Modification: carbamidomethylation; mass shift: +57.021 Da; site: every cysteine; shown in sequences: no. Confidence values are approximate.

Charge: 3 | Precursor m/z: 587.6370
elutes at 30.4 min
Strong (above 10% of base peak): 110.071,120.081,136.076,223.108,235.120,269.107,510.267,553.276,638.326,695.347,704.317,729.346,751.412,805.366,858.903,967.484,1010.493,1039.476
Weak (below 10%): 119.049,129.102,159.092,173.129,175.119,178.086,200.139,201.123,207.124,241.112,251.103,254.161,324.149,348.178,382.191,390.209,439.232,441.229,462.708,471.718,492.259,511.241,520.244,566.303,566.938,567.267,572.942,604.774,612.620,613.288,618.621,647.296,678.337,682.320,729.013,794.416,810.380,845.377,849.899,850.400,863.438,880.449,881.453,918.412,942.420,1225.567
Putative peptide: RPSPQEVSELQATYR [0.99]
PTMs: none
Formula: C75H121N23O26
Calculated mass: 1759.8853 Da
Precursor error: +2.2 ppm
Cleavages seen: 10 of 14
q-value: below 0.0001
Species: Mus musculus
Measured neutral mass: 1759.889 Da
Residues the ladder does not order: R1-P2, S3-Q5, T13-Y14
Assignments: 136.08 is Y immonium, 175.12 is y1, 254.16 is b2, 348.18 is b6++, 439.23 is y3, 441.23 is b8++, 492.26 is y4-H2O, 510.27 is y4, 566.30 is b5, 638.33 is y5, 695.35 is b6, 751.41 is y6, 794.42 is b7, 863.44 is b8-H2O, 880.45 is y7, 881.45 is b8, 967.48 is y8, 1010.49 is b9
Further peaks fit a co-eluting peptide: YSIMHPGTHVWPHTGPTNCR, 4+, precursor 587.78. Ions: 251.10 is b2, 647.30 is y5, 704.32 is y6, 805.37 is y7, 942.42 is y8, 1039.48 is y9

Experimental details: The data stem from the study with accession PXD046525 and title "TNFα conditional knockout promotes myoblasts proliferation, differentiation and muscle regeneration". The material is from Mus musculus. Experimental condition: material: primary myoblasts; genotype: floxed control (Tnf flox); time: 2 days differentiation; extract: nuclear protein fraction. Proteolysis: trypsin. Measured on Orbitrap Exploris 480 (HCD).